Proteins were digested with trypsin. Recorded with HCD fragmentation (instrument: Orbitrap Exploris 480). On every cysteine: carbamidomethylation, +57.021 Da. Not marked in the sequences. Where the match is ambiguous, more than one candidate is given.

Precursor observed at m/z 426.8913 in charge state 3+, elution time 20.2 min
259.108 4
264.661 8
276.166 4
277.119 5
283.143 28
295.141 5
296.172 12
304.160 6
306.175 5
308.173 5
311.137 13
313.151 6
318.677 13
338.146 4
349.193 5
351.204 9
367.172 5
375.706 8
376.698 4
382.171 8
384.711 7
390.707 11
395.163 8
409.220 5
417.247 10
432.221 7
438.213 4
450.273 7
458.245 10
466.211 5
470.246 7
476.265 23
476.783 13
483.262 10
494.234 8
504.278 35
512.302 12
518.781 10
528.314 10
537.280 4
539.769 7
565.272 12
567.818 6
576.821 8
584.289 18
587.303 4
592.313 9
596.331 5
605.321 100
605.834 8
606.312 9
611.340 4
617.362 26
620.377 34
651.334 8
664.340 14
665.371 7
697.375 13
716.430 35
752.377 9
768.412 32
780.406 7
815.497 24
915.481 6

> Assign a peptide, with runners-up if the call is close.
TVYFALNGHTR - 0.99

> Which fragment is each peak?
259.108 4 ?
264.661 8 ?
276.166 4 y_2
277.119 5 ?
283.143 28 ?
295.141 5 ?
296.172 12 ?
304.160 6 ?
306.175 5 ?
308.173 5 ?
311.137 13 ?
313.151 6 ?
318.677 13 ?
338.146 4 ?
349.193 5 y_6++
351.204 9 ?
367.172 5 ?
375.706 8 y_7-H2O++
376.698 4 ?
382.171 8 ?
384.711 7 y_7++
390.707 11 ?
395.163 8 ?
409.220 5 ?
417.247 10 ?
432.221 7 ?
438.213 4 ?
450.273 7 ?
458.245 10 y_8++
466.211 5 ?
470.246 7 y_4
476.265 23 ?
476.783 13 ?
483.262 10 ?
494.234 8 ?
504.278 35 ?
512.302 12 ?
518.781 10 ?
528.314 10 ?
537.280 4 ?
539.769 7 y_9++
565.272 12 ?
567.818 6 ?
576.821 8 ?
584.289 18 y_5
587.303 4 ?
592.313 9 ?
596.331 5 ?
605.321 100 ?
605.834 8 ?
606.312 9 ?
611.340 4 ?
617.362 26 ?
620.377 34 ?
651.334 8 ?
664.340 14 ?
665.371 7 ?
697.375 13 y_6
716.430 35 ?
752.377 9 ?
768.412 32 y_7
780.406 7 ?
815.497 24 ?
915.481 6 y_8
Looks chimeric with: AGEAHVVLSLER (3+), giving y_2 304.160, y_3 417.247, y_4 504.278, b_6 565.272, y_5 617.362, b_7 664.340, y_6 716.430, y_7 815.497